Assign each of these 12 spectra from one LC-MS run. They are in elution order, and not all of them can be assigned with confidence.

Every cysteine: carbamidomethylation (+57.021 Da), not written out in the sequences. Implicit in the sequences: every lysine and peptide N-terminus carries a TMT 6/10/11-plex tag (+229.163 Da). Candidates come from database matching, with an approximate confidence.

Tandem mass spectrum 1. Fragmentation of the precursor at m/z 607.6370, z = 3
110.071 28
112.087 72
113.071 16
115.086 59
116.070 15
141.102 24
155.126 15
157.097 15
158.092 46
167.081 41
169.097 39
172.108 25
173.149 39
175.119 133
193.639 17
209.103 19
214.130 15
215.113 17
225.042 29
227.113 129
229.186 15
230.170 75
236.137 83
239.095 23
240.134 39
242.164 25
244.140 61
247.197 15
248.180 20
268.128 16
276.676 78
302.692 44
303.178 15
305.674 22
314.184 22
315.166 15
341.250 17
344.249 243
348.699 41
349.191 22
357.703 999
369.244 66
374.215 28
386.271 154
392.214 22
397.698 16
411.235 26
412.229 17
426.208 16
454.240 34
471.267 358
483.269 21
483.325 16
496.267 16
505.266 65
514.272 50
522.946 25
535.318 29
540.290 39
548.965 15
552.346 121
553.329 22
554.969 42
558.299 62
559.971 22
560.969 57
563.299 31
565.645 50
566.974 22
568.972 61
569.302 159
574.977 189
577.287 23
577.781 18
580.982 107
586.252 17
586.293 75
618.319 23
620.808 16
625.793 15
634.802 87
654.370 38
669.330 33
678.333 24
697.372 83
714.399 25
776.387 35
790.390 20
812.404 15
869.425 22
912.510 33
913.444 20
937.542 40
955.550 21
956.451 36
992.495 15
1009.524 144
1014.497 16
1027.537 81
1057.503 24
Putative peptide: RPS(ph)PTSGDSRPAAGR (prob. 99%)
Precursor error: -0.1 ppm
Observed mass: 1819.889 Da
Peak labels: 112.087 (imm. R-NH3), 141.102 (PA-CO internal), 158.092 (y1-NH3), 169.097 (PA internal), 175.119 (y1), 193.639 (b1 2+), 214.130 (y2-H2O), 215.113 (y2-NH3), 230.170 (intact tag), 236.137 (y5 2+), 240.134 (PAA internal), 242.164 (b2 2+), 244.140 (SR internal), 276.676 (b3-H3PO4 2+), 303.178 (y3), 305.674 (y6-NH3 2+), 314.184 (y6 2+), 348.699 (y7-H2O 2+), 349.191 (y7-NH3 2+), 357.703 (y7 2+), 374.215 (y4), 386.271 (b1), 412.229 (SRPA internal), 454.240 (y5-NH3), 471.267 (y5), 483.325 (b2), 505.266 (b8-H3PO4 2+), 552.346 (b3-H3PO4), 574.977 (prec-H3PO4 3+), 577.287 (y12-H2O 2+), 577.781 (y12-NH3 2+), 586.293 (y12 2+), 620.808 (y13-H3PO4 2+), 669.330 (y14-H3PO4 2+), 697.372 (y7-NH3), 714.399 (y7), 812.404 (y8-NH3), 869.425 (y9-NH3), 956.451 (y10-NH3), 1009.524 (b8-H3PO4), 1057.503 (y11-NH3)

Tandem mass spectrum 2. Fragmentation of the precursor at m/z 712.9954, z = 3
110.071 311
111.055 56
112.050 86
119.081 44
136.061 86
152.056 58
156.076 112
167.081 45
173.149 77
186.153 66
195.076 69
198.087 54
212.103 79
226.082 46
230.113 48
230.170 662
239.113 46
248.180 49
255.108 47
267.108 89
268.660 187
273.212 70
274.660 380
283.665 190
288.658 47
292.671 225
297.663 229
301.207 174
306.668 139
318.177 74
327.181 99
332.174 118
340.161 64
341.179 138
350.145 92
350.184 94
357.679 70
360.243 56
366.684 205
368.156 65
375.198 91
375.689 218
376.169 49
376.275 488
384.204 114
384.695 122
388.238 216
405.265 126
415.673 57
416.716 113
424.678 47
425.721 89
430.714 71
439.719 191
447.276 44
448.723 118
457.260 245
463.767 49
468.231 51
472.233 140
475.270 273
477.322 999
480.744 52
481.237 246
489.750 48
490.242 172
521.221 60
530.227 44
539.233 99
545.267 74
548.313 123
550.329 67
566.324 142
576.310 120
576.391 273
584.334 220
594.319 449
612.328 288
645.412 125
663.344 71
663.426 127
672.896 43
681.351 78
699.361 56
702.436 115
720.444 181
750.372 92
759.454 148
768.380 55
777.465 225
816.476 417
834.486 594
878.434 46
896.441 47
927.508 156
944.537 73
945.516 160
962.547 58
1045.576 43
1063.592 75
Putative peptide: ASSHSS(ph)QT(ph)QGGGSVTK (prob. 90%) or ASSHS(ph)SQT(ph)QGGGSVTK (prob. 5%)
The doubt is over which residue is modified.
Precursor error: -0.5 ppm
Observed mass: 2135.964 Da
Peak labels, assuming the first: 110.071 (imm. H), 230.170 (intact tag), 273.212 (a1), 297.663 (b4-H2O 2+), 301.207 (b1), 306.668 (b4 2+), 341.179 (b5-H2O 2+), 350.184 (b5 2+), 360.243 (a2), 376.275 (y1), 384.695 (b6-H3PO4 2+), 388.238 (b2), 424.678 (b6-H2O 2+), 447.276 (a3), 448.723 (b7-H3PO4 2+), 457.260 (b3-H2O), 475.270 (b3), 477.322 (y2), 539.233 (b8-H3PO4 2+), 576.391 (y3), 584.334 (a4), 594.319 (b4-H2O), 612.328 (b4), 645.412 (y4-H2O), 663.426 (y4), 681.351 (b5-H2O), 699.361 (b5), 702.436 (y5-H2O), 720.444 (y5), 759.454 (y6-H2O), 768.380 (b6-H3PO4), 777.465 (y6), 816.476 (y7-H2O), 834.486 (y7), 896.441 (b7-H3PO4), 944.537 (y8-H2O), 945.516 (y8-NH3), 962.547 (y8), 1045.576 (y9-H3PO4)

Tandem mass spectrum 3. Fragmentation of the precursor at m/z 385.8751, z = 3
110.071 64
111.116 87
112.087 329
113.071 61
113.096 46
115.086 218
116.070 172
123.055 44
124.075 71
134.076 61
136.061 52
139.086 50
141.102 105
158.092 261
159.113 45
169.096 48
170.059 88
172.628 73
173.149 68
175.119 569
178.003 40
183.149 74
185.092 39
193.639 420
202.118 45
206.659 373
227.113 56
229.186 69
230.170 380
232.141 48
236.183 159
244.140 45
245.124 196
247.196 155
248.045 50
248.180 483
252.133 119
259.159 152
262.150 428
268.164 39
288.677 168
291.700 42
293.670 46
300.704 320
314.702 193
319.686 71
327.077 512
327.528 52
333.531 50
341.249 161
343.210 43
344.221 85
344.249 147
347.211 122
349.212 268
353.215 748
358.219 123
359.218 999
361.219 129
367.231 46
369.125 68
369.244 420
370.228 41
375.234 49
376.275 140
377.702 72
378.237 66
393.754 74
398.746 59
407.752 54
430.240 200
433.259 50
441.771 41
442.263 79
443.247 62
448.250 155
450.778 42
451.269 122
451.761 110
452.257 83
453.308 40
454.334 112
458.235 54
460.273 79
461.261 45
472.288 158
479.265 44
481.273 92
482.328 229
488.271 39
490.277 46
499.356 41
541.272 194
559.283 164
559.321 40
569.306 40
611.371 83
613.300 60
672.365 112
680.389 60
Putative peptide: RLES(ph)VSR (prob. 90%)
Precursor error: +2.0 ppm
Observed mass: 1154.603 Da
Peak labels: 112.087 (imm. R-NH3), 158.092 (y1-NH3), 175.119 (y1), 193.639 (b1 2+), 230.170 (intact tag), 244.140 (y2-H2O), 245.124 (y2-NH3), 262.150 (y2), 314.702 (b3 2+), 343.210 (y3-H2O), 349.212 (b4-H3PO4 2+), 353.215 (prec-H3PO4 3+), 361.219 (y3), 398.746 (b5-H3PO4 2+), 430.240 (y4-H3PO4), 442.263 (b6-H3PO4 2+), 482.328 (b2-NH3), 499.356 (b2), 559.283 (y5-H3PO4), 611.371 (b3-NH3), 672.365 (y6-H3PO4)

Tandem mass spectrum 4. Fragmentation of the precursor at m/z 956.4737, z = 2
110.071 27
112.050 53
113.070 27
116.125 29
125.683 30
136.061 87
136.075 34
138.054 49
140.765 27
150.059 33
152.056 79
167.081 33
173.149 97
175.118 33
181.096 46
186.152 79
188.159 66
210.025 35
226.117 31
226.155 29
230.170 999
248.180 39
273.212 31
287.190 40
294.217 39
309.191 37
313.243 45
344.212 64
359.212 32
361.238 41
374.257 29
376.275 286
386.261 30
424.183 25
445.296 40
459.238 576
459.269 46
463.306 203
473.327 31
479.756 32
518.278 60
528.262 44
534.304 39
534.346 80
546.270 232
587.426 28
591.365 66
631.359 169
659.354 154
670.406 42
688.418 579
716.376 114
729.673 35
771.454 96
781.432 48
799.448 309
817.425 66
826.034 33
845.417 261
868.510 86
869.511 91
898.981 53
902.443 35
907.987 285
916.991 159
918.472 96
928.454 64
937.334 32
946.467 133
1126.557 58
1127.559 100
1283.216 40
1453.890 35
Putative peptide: GGDSIGETPT(ph)PGASK (prob. 99%)
Precursor error: -3.3 ppm
Observed mass: 1910.933 Da
Peak labels: 226.117 (PGA internal), 230.170 (intact tag), 287.190 (b1), 344.212 (b2), 376.275 (y1), 445.296 (y2-H2O), 459.238 (b3), 463.306 (y2), 518.278 (a4), 528.262 (b4-H2O), 534.346 (y3), 546.270 (b4), 591.365 (y4), 631.359 (a5), 659.354 (b5), 670.406 (y5-H2O), 688.418 (y5), 716.376 (b6), 771.454 (y6-H3PO4), 817.425 (a7), 845.417 (b7), 868.510 (y7-H3PO4), 869.511 (y7-H3PO4 isotope), 918.472 (a8), 928.454 (b8-H2O), 946.467 (b8), 1126.557 (b10-H3PO4)

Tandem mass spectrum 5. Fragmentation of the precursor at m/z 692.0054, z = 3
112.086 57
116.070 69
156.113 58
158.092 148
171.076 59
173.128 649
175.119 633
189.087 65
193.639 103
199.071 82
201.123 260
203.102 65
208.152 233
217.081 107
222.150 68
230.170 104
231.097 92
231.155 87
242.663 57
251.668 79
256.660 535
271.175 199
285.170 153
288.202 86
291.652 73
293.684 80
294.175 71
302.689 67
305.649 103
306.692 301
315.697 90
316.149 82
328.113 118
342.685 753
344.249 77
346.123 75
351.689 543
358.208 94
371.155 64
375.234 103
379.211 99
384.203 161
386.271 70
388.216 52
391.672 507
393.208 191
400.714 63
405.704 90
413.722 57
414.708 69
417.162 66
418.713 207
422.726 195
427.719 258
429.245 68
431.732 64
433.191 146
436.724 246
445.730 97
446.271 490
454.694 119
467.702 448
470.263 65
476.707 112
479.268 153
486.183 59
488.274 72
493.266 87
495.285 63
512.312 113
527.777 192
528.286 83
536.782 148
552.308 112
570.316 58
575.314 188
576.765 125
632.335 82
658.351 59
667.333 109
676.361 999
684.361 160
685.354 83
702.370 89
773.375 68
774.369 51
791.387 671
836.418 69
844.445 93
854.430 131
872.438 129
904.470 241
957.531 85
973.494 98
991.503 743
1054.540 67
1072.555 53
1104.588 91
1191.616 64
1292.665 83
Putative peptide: RGS(ph)GDTSISIDTEASIR (prob. 99%)
Precursor error: +0.1 ppm
Observed mass: 2072.994 Da
Peak labels: 112.086 (imm. R-NH3), 158.092 (y1-NH3), 171.076 (TS-H2O internal), 173.128 (SI-CO internal), 175.119 (y1), 189.087 (TS internal), 193.639 (b1 2+), 199.071 (DT-H2O internal), 201.123 (SI internal), 203.102 (TE-CO internal), 217.081 (DT internal), 222.150 (b2 2+), 230.170 (intact tag), 231.097 (TE internal), 256.660 (b3-H3PO4 2+), 271.175 (y2-NH3), 285.170 (b4-H3PO4 2+), 288.202 (y2), 305.649 (b3 2+), 316.149 (SID internal), 328.113 (DTE-H2O internal), 342.685 (b5-H3PO4 2+), 346.123 (DTE internal), 358.208 (y3-NH3), 375.234 (y3), 386.271 (b1), 391.672 (b5 2+), 393.208 (b6-H3PO4 2+), 417.162 (DTEA internal), 429.245 (y4-NH3), 433.191 (b6-H2O 2+), 436.724 (b7-H3PO4 2+), 446.271 (y4), 476.707 (b7-H2O 2+), 493.266 (b8-H3PO4 2+), 512.312 (b3-H3PO4), 536.782 (b9-H3PO4 2+), 575.314 (y5), 576.765 (b9-H2O 2+), 658.351 (y6-H2O), 676.361 (y6), 684.361 (b5-H3PO4), 773.375 (y7-H2O), 791.387 (y7), 872.438 (b7-H3PO4), 904.470 (y8), 973.494 (y9-H2O), 991.503 (y9), 1072.555 (b9-H3PO4), 1104.588 (y10), 1191.616 (y11), 1292.665 (y12)

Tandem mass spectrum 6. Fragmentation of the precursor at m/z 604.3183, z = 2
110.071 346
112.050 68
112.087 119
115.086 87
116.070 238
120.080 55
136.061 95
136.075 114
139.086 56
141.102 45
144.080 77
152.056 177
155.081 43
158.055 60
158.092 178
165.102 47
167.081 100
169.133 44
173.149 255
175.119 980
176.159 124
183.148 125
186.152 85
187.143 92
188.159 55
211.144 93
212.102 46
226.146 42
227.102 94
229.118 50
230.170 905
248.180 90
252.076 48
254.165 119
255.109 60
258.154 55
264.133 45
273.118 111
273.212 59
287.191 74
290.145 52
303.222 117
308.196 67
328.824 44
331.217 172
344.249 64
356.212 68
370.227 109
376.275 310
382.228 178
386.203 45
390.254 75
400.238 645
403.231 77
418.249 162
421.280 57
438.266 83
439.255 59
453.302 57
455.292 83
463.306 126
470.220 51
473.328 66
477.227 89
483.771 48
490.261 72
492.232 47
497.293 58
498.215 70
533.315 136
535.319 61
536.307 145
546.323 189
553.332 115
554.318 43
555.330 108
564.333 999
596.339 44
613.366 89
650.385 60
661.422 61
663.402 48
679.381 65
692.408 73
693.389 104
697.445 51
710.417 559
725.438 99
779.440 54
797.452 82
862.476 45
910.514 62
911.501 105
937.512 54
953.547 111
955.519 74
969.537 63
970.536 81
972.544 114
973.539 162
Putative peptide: TS(ph)PPLLDR (prob. 98%)
Precursor error: +0.7 ppm
Observed mass: 1206.622 Da
Peak labels: 112.087 (imm. R-NH3), 158.092 (y1-NH3), 175.119 (y1), 230.170 (intact tag), 273.118 (y2-NH3), 290.145 (y2), 303.222 (a1), 308.196 (PPL internal), 331.217 (b1), 386.203 (y3-NH3), 400.238 (b2-H3PO4), 403.231 (y3), 421.280 (PPLL internal), 439.255 (PLLD internal), 470.220 (a2), 497.293 (b3-H3PO4), 498.215 (b2), 536.307 (PPLLD internal), 555.330 (prec-H3PO4 2+), 596.339 (y5-NH3), 613.366 (y5), 692.408 (y6-H2O), 693.389 (y6-NH3), 710.417 (y6), 779.440 (y7-H3PO4)

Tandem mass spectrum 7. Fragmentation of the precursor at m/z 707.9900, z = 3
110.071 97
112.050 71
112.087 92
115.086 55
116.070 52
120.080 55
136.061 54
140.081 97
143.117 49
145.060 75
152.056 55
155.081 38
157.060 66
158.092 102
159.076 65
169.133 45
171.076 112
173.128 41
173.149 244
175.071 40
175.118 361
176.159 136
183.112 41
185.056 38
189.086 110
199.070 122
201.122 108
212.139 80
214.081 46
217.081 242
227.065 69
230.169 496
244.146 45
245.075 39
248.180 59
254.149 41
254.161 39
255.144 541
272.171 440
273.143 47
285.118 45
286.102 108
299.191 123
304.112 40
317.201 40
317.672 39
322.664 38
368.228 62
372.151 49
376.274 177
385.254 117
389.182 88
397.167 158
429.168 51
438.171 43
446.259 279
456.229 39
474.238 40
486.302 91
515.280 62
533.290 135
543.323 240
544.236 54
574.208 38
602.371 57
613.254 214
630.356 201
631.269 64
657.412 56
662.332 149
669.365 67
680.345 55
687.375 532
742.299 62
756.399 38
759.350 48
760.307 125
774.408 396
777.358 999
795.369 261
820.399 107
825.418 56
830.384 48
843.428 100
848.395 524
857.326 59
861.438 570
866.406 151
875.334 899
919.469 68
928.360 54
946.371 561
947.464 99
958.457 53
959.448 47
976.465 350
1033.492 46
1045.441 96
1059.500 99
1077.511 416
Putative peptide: S(ph)FSEDAVTDSSGSGTLPR (prob. 99%)
Precursor error: +0.7 ppm
Observed mass: 2120.948 Da
Peak labels: 112.087 (imm. R-NH3), 120.080 (imm. F), 145.060 (SG internal), 157.060 (SS-H2O internal), 158.092 (y1-NH3), 159.076 (GT internal), 173.128 (VT-CO internal), 175.071 (SS internal), 175.118 (y1), 183.112 (VT-H2O internal), 189.086 (SE-CO internal), 199.070 (SE-H2O internal), 201.122 (VT internal), 217.081 (SE internal), 227.065 (ED-H2O internal), 230.169 (intact tag), 245.075 (ED internal), 254.161 (y2-H2O), 255.144 (y2-NH3), 272.171 (y2), 286.102 (TDS-H2O internal), 304.112 (TDS internal), 368.228 (y3-NH3), 385.254 (y3), 397.167 (b1), 446.259 (b2-H3PO4), 486.302 (y4), 533.290 (b3-H3PO4), 543.323 (y5), 544.236 (b2), 613.254 (b3-H2O), 630.356 (y6), 631.269 (b3), 662.332 (b4-H3PO4), 669.365 (y7-H2O), 687.375 (y7), 742.299 (b4-H2O), 756.399 (y8-H2O), 760.307 (b4), 774.408 (y8), 777.358 (b5-H3PO4), 843.428 (y9-H2O), 848.395 (b6-H3PO4), 857.326 (b5-H2O), 861.438 (y9), 875.334 (b5), 928.360 (b6-H2O), 946.371 (b6), 947.464 (b7-H3PO4), 958.457 (y10-H2O), 959.448 (y10-NH3), 976.465 (y10), 1045.441 (b7), 1059.500 (y11-H2O), 1077.511 (y11)

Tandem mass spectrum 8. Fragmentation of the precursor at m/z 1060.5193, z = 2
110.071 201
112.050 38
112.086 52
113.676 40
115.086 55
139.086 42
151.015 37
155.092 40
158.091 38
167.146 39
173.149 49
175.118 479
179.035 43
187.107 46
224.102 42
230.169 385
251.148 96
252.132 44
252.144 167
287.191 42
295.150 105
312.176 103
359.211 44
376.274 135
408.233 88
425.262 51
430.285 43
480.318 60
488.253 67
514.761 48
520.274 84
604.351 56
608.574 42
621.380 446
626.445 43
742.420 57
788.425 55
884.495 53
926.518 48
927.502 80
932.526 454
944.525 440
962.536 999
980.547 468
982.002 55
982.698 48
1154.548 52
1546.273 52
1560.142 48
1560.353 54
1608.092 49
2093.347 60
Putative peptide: none found
Observed mass: 2119.024 Da

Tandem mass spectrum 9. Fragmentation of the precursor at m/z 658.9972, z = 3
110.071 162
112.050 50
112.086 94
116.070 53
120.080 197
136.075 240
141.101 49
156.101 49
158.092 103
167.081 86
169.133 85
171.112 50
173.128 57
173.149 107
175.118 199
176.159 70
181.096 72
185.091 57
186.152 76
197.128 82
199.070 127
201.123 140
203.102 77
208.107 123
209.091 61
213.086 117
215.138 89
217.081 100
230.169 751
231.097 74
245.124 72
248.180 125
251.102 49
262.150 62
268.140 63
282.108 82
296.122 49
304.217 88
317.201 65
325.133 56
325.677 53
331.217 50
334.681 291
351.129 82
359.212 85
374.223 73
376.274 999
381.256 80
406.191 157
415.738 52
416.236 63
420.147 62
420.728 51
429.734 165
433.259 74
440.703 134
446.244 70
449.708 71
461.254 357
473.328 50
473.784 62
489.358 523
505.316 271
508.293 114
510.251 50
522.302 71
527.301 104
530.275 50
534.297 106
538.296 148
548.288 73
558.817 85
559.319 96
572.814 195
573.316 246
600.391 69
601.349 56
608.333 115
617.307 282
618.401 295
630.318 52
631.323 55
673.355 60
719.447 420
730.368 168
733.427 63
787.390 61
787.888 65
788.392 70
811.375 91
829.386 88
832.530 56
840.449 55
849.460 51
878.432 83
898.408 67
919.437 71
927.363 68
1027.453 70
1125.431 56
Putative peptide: SGSSS(ph)PDSEITELK (prob. 95%)
Precursor error: +4.9 ppm
Observed mass: 1973.970 Da
Peak labels: 230.169 (intact tag), 317.201 (b1), 374.223 (b2), 376.274 (y1), 433.259 (a3), 461.254 (b3), 489.358 (y2), 530.275 (b4-H2O), 548.288 (b4), 573.316 (y8-H2O 2+), 600.391 (y3-H2O), 617.307 (b5-H3PO4), 618.401 (y3), 719.447 (y4), 829.386 (b7-H3PO4), 832.530 (y5), 927.363 (b7), 1125.431 (b9-H2O)

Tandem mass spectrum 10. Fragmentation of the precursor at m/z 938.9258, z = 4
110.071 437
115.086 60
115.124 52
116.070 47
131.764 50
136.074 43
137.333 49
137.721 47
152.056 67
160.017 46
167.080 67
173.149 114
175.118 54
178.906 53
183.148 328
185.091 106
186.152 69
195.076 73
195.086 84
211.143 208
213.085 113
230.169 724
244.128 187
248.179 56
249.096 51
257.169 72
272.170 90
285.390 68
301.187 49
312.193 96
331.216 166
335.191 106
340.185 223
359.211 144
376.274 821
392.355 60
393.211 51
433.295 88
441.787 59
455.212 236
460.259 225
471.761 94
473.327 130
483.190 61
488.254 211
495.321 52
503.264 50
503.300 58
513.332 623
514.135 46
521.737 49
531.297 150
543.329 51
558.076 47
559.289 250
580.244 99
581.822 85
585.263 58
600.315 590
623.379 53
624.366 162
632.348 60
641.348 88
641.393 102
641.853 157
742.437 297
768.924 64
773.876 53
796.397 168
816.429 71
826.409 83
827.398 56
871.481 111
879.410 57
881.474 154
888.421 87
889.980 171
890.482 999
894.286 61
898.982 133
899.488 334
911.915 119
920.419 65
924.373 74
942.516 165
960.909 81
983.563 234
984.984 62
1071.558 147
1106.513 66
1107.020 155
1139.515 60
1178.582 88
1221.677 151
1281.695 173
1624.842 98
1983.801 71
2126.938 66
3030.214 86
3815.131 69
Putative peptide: TEAS(ph)PESM(ox)LS(ph)PSHGSNPIEDPLEAETQHK (prob. 45%) or TEAS(ph)PES(ph)M(ox)LSPSHGSNPIEDPLEAETQHK (prob. 30%) or TEAS(ph)PESM(ox)LSPS(ph)HGSNPIEDPLEAETQHK (prob. 10%) or TEAS(ph)PESM(ox)LSPSHGS(ph)NPIEDPLEAETQHK (prob. 5%)
The doubt is over which residue is modified.
Observed mass: 3751.674 Da
Peak labels, assuming the first: 110.071 (imm. H), 230.169 (intact tag), 257.169 (y2 2+), 331.216 (b1), 340.185 (PIE internal), 376.274 (y1), 455.212 (PIED internal), 460.259 (b2), 471.761 (y6 2+), 495.321 (y2-H2O), 503.300 (a3), 513.332 (y2), 531.297 (b3), 580.244 (PSHGSN internal), 600.315 (b4-H3PO4), 623.379 (y3-H2O), 624.366 (y3-NH3), 632.348 (y9-H2O 2+), 641.348 (y9 2+), 641.393 (y3), 742.437 (y4), 826.409 (b6-H3PO4), 871.481 (y5), 942.516 (y6), 1071.558 (y7), 1281.695 (y9)

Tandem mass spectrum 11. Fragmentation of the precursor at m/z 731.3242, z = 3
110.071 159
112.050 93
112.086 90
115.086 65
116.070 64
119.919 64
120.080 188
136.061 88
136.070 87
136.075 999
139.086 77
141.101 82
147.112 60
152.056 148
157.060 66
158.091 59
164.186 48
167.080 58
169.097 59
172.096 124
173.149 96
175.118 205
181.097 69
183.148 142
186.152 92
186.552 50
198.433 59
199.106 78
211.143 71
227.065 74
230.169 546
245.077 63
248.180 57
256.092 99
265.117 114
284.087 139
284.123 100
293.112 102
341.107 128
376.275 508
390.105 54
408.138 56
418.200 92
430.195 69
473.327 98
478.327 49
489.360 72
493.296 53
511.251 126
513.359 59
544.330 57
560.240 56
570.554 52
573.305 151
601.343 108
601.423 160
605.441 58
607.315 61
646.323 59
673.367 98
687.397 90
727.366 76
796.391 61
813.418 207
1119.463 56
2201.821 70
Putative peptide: not identified
Observed mass: 2190.951 Da

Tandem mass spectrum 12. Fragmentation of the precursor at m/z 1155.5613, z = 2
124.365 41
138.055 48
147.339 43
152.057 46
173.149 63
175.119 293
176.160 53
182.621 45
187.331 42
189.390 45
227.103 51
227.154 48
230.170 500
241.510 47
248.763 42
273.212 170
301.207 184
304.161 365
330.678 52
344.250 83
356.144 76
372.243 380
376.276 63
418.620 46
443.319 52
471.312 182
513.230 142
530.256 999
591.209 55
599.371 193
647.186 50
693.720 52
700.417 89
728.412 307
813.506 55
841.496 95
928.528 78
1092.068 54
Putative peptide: AAVQELSS(ph)SILAGEDPEER (prob. 45%) or AAVQELSSS(ph)ILAGEDPEER (prob. 45%)
The doubt is over which residue is modified.
Observed mass: 2309.108 Da
Peak labels, assuming the first: 175.119 (y1), 227.103 (PE internal), 230.170 (intact tag), 273.212 (a1), 301.207 (b1), 304.161 (y2), 344.250 (a2), 356.144 (PEE internal), 372.243 (b2), 443.319 (a3), 471.312 (b3), 513.230 (y4-NH3), 530.256 (y4), 599.371 (b4), 700.417 (a5), 728.412 (b5), 813.506 (a6), 841.496 (b6), 928.528 (b7)

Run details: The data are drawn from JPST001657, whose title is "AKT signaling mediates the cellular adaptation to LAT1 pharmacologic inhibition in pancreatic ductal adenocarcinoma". The biological source of the sample is Homo sapiens. The study asks how pancreatic cancer cells adapt to pharmacologic inhibition of the amino acid transporter LAT1. MIA PaCa-2 cells were treated with the LAT1 inhibitor JPH203, and a second experiment combined it with the AKT inhibitor MK-2206. Each experiment is one TMT-multiplexed set: the phosphoproteomics set was enriched by IMAC and run as several fractions, and the combination set was run as two runs. Protease used: trypsin. The instrument used was Q Exactive.